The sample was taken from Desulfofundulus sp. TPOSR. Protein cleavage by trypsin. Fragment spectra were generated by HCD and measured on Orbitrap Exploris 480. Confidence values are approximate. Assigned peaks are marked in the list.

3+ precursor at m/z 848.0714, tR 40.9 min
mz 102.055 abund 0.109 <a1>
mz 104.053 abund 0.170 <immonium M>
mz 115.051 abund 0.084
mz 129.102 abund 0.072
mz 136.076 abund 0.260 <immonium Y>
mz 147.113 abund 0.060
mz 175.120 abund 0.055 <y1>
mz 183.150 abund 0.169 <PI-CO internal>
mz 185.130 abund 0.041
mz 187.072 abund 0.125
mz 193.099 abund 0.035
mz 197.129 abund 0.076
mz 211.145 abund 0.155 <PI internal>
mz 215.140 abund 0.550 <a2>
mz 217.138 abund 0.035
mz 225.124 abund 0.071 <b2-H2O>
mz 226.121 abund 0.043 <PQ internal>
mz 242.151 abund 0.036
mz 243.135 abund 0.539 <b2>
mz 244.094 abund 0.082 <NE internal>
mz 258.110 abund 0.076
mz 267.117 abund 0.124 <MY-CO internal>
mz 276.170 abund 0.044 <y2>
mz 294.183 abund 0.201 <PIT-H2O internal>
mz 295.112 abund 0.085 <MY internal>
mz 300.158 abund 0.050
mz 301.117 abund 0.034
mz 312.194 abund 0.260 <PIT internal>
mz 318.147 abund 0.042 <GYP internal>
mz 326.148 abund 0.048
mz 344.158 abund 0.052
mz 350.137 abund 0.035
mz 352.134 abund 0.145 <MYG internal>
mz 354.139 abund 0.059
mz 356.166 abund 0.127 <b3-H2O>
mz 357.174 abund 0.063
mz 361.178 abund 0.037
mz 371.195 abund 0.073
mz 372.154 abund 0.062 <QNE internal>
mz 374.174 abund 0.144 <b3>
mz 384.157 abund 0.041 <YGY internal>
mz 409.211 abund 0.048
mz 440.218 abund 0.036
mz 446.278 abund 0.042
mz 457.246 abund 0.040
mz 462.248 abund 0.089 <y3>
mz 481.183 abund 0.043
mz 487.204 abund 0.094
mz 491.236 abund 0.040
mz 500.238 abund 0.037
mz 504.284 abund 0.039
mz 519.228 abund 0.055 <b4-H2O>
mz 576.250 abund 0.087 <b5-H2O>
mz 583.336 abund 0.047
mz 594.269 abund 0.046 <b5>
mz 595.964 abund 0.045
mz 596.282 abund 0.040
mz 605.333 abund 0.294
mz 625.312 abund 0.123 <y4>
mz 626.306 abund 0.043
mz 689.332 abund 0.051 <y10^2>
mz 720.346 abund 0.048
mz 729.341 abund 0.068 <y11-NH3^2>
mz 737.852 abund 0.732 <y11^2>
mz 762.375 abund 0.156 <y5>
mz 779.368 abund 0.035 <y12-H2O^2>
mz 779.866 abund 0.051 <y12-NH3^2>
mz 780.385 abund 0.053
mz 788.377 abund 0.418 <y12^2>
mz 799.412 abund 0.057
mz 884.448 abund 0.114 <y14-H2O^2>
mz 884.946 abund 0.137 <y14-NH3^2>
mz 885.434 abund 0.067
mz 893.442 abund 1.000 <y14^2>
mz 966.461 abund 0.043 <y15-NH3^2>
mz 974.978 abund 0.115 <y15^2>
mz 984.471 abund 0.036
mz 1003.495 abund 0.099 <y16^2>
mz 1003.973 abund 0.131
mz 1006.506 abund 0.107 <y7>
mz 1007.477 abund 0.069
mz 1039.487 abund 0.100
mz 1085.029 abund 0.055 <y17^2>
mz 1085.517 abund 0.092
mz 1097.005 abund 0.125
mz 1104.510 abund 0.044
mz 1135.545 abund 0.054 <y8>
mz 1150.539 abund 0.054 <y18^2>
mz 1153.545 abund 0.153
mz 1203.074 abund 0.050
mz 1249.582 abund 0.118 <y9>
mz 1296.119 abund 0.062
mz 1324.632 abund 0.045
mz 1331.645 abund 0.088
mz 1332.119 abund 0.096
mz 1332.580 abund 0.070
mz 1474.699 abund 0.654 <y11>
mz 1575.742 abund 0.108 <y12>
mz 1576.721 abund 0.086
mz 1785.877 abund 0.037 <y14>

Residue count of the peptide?
Residue count: 20.

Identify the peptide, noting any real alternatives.
EIMYGYPITPQNEIMHYWTR
Certainty: 99%

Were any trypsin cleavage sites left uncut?
It has none.

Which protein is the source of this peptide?
Ferredoxin oxidoreductase (GFC01_08280, A0A6N7IS17, Desulfofundulus thermobenzoicus), residues 30 to 49 (other genes whose proteins hold it: 1).